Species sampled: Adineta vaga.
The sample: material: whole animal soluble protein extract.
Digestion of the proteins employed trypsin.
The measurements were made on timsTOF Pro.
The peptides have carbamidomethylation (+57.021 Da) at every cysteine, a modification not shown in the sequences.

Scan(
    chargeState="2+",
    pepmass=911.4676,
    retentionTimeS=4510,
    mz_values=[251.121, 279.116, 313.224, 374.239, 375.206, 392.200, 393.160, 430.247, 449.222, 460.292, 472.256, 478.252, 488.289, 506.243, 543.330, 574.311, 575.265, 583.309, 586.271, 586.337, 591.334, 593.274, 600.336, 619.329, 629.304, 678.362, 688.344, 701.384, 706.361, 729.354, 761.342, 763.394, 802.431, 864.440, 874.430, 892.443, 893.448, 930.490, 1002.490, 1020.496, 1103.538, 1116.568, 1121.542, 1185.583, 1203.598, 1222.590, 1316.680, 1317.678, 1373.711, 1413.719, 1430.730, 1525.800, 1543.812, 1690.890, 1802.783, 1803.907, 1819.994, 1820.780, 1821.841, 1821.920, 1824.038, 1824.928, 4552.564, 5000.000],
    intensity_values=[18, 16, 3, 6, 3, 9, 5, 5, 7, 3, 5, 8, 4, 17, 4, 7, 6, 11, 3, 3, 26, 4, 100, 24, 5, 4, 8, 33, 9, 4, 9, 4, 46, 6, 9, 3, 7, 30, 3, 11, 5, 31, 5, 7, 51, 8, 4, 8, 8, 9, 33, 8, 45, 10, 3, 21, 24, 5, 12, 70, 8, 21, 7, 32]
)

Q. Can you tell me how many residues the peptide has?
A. A total of 16 residues.

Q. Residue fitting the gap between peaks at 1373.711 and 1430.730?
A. The separation is 57.019, consistent with glycine (G) at residue mass 57.021.

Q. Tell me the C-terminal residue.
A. The residue is lysine (K).

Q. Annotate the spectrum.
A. 374.239 -> y3; 600.336 -> y5; 701.384 -> y6; 802.431 -> y7; 930.490 -> y8; 1116.568 -> y9; 1203.598 -> y10; 1316.680 -> y11; 1373.711 -> y12; 1430.730 -> y13; 1543.812 -> y14; 1690.890 -> y15; 279.116 -> b2; 392.200 -> b3; 449.222 -> b4; 506.243 -> b5; 619.329 -> b6; 706.361 -> b7; 892.443 -> b8; 1020.496 -> b9; 1121.542 -> b10; 1222.590 -> b11; 583.309 -> y5-17; 1185.583 -> y10-18; 1525.800 -> y14-18; 688.344 -> b7-18; 874.430 -> b8-18; 1002.490 -> b9-18; 1103.538 -> b10-18; 251.121 -> a2; 478.252 -> a5; 591.334 -> a6; 678.362 -> a7; 864.440 -> a8; 1821.920 -> precursor; 375.206 -> internal FIGG

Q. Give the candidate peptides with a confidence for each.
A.
1. MFIGGLSWQTTPENLK (confidence 0.99)

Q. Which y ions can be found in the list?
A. y3, y5, y6, y7, y8, y9, y10, y11, y12, y13, y14 and y15.

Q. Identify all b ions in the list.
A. b2, b3, b4, b5, b6, b7, b8, b9, b10 and b11.

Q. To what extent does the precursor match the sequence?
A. Calculated m/z: 911.4638; error: +4.1 ppm.

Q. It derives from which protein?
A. RRM domain-containing protein (EDS130_LOCUS36964, A0A815LTC6, Adineta ricciae), residues 101 to 116 (not unique: other genes encoding it, 14).